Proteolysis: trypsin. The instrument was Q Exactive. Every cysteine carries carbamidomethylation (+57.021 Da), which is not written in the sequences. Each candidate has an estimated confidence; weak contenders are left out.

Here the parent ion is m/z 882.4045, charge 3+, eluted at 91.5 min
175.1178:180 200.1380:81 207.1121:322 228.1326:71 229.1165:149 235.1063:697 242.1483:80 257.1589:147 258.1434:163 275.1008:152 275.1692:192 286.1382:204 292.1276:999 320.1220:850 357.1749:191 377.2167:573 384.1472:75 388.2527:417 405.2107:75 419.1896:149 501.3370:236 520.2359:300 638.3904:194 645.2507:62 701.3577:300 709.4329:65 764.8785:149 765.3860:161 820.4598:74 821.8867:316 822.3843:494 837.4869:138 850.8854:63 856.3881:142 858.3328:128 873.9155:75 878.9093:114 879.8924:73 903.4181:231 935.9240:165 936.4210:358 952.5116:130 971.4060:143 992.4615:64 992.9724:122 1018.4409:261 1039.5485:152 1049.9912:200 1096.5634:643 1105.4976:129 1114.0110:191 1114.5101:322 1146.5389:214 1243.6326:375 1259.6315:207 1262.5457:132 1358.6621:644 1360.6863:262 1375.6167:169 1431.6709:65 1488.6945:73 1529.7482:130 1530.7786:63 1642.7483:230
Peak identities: a3 (292.13), b3 (320.12), y14++ 13C (822.38), y16++ 13C (936.42), y19++ 13C (1114.51), y14++ (821.89), y5 (701.36), y8 (1018.44), y7 (903.42), y14 (1642.75), y9 (1146.54), y10 (1259.63), internal GDI (286.14), internal ENI (357.17), y19++ (1114.01), y1 (175.12), y16++ (935.92), b4 (419.19), y2-NH3 (257.16), y19-NH3++ (1105.50), y15++ (878.91), internal PNGD (384.15), y12 (1431.67), y17++ (992.46), b6-NH3 (645.25)
Best candidate: DGFVENINNPNGDIKDSDYTYVR
Confidence: confident
Also possible: none close
PTMs: none
Share of listed intensity explained: 45%
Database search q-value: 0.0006
Precursor neutral mass: 2644.192 Da